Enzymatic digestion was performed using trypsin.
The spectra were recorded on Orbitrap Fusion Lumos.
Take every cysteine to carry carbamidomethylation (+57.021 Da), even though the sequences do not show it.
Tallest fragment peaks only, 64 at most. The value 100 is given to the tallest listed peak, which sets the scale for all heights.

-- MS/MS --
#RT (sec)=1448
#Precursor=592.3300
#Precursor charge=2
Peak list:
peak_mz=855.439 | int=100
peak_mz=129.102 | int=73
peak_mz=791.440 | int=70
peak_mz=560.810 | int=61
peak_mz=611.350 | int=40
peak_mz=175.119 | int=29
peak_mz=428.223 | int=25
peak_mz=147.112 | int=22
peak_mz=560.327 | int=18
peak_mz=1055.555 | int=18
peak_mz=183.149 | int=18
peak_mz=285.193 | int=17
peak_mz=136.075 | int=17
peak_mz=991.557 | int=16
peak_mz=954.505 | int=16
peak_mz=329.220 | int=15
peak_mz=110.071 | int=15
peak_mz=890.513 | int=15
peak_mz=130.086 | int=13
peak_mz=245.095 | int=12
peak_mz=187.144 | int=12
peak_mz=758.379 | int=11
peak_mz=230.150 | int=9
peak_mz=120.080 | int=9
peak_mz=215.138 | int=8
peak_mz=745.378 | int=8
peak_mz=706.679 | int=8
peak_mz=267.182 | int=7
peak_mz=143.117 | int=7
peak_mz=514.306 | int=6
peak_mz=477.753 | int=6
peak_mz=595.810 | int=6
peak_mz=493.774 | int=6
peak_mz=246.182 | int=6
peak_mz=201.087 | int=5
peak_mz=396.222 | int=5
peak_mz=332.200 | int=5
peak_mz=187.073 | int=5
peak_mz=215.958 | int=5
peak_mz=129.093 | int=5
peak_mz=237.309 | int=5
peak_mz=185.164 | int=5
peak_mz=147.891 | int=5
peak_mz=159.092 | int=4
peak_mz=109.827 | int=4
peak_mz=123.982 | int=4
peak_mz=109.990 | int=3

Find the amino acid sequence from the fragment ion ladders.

Charge 2+ and m/z 592.3300 put the neutral mass of the precursor at 1182.645 Da.

y series, C-terminal residue first, counted from water plus a proton (19.018):
y1 175.119: +156.101 = R
y ion 611.350: +436.231 = unidentified residues
y ion 758.379: +147.029 = M(+15.99)
y ion 855.439: +97.060 = P
y ion 954.505: +99.066 = V
y ion 1055.555: +101.050 = T
Going from the last y ion to the whole peptide (MH+): 128.10 = K

b-ion ladder, read starting at the N-terminus, from a single proton (1.007):
b2 230.150: +229.143 = perhaps K + T (order unknown)
b3 329.220: +99.070 = V

These steps get as far as KTVPM[+15.9949][gap 436.231]R, leaving the gaps open.

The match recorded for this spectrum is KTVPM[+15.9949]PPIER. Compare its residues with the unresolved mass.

Gap 436.231 -> PPIE (436.232)
Total: 1182.643 Da calculated, 1182.645 Da from the precursor.

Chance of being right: 0.99
Peaks accounted for: y1 175.119; y5 611.350; y6 758.379; y7 855.439; y7 2+ 428.223; y8 954.505; y8 2+ 477.753; y9 1055.555; b2 230.150; b3 329.220; y7-CH4SO 791.440; y7-CH4SO 2+ 396.222; y8-CH4SO 890.513; y9-CH4SO 991.557; p-CH4SO 2+ 560.327